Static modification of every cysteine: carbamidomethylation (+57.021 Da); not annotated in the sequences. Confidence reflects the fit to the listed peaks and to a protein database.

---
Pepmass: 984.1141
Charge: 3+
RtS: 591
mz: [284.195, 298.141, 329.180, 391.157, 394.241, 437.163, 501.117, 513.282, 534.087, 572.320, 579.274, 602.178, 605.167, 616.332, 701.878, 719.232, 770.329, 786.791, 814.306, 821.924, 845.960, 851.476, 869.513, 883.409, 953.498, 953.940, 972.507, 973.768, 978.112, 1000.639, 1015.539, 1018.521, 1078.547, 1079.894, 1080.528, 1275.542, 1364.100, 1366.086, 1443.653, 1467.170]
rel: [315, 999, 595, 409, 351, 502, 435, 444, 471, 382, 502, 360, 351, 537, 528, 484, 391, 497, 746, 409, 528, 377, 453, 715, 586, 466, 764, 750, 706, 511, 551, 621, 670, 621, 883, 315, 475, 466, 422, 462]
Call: unidentified
Precursor neutral mass: 2949.320 Da

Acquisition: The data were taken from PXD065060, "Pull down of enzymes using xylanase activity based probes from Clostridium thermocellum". The sample material stems from Acetivibrio thermocellus DSM 2360. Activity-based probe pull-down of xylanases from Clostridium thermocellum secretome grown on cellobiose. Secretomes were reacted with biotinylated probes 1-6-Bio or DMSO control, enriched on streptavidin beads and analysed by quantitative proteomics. Conditions of this sample: strain: DSM 2360; material: secretome; medium: MTC medium with cellobiose. The peptides come from proteins digested with trypsin. Recorded on timsTOF HT.